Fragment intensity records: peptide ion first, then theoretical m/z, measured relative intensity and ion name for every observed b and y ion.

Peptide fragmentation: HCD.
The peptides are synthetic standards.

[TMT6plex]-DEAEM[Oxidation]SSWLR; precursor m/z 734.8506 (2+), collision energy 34
175.119	100	y1
288.203	8	y2
345.197	50	b1
474.240	42	b2
545.277	25	b3
561.314	25	y4
648.346	17	y5
674.319	58	b4
995.419	8	b7

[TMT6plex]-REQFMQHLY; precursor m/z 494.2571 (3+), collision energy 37
182.081	5	y1
295.165	4	y2
322.190	2	b3(2+)
386.271	1	b1
395.724	8	b4(2+)
461.244	25	b5(2+)
515.314	3	b2
525.274	100	b6(2+)
593.803	10	b7(2+)
790.441	5	b4
921.481	19	b5
1049.540	29	b6

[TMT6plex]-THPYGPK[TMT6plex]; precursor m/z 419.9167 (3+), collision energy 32
234.642	8	b2(2+)
237.168	12	y2(2+)
265.679	2	y3(2+)
283.168	5	b3(2+)
331.218	23	b1
347.210	2	y4(2+)
364.700	4	b4(2+)
376.276	27	y1
393.211	4	b5(2+)
395.737	16	y5(2+)
468.277	100	b2
473.328	34	y2
530.350	92	y3
693.413	30	y4
728.393	2	b4
785.414	2	b5
790.466	5	y5

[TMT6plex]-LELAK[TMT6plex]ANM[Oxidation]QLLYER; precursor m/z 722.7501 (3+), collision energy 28
175.119	100	y1
304.162	11	y2
343.254	29	b1
467.225	11	y3
472.297	29	b2
507.342	26	b5(2+)
542.860	26	b6(2+)
580.309	11	y4
585.381	18	b3
599.882	24	b7(2+)
656.418	11	b4
673.399	68	b8(2+)
693.393	8	y5
737.429	29	b9(2+)
755.916	5	y10(2+)
793.971	32	b10(2+)
850.513	24	b11(2+)
912.498	13	y13(2+)
932.044	13	b12(2+)
996.566	32	b13(2+)

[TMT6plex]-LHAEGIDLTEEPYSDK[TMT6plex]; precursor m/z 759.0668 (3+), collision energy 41
240.660	29	b2(2+)
246.155	2	y2(2+)
276.179	12	b3(2+)
340.700	28	b4(2+)
343.254	49	b1
369.211	70	b5(2+)
376.276	100	y1
425.753	6	b6(2+)
480.313	57	b2
483.266	72	b7(2+)
491.303	20	y2
539.808	3	b8(2+)
551.350	29	b3
578.335	55	y3
680.393	25	b4
737.414	38	b5
741.398	28	y4
838.451	41	y5
850.498	11	b6
965.525	28	b7
1096.536	2	y7

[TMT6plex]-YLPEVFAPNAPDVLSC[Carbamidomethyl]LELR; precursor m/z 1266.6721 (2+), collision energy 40
175.119	12	y1
288.203	15	y2
393.234	100	b1
417.246	2	y3
506.318	58	b2
530.330	3	y4
603.370	2	b3
690.360	3	y5
732.413	31	b4
777.392	5	y6
831.481	16	b5
890.476	4	y7
978.550	14	b6
989.545	32	y8
1049.587	12	b7
1104.572	1	y9
1201.625	11	y10
1260.683	1	b9
1272.662	5	y11
1331.720	1	b10
1386.705	2	y12
1483.757	24	y13
1554.794	7	y14
1701.863	8	y15
1800.931	3	y16

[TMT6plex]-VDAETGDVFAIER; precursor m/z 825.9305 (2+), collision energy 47
175.119	87	y1
304.162	14	y2
329.239	26	b1
417.246	7	y3
444.266	84	b2
488.283	9	y4
515.303	28	b3
635.351	8	y5
644.345	44	b4
734.420	35	y6
745.393	8	b5
802.414	7	b6
849.446	1	y7
906.468	3	y8
917.441	100	b7
1007.516	4	y9
1016.510	12	b8
1136.558	1	y10
1163.578	3	b9
1207.595	6	y11
1322.622	1	y12

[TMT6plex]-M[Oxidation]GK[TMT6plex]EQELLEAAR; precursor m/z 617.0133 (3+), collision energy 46
175.119	100	y1
246.156	10	y2
317.193	53	y3
377.206	2	b1
396.246	3	b3(2+)
446.236	15	y4
460.767	3	b4(2+)
524.797	4	b5(2+)
559.320	17	y5
589.318	11	b6(2+)
645.860	3	b7(2+)
672.404	34	y6
702.402	4	b8(2+)
708.406	5	y10(2+)
736.917	27	y11(2+)
801.446	18	y7
802.442	4	b10(2+)
929.505	21	y8
1058.548	11	y9

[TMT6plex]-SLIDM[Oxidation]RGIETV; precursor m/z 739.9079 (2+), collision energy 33
118.086	1	y1
219.134	6	y2
317.202	9	b1
430.286	8	b2
481.271	5	b6(2+)
543.370	7	b3
566.323	2	b8(2+)
630.845	10	b9(2+)
658.397	100	b4
674.383	2	y6
681.368	7	b10(2+)
821.419	20	y7
936.445	1	y8
1260.682	3	b9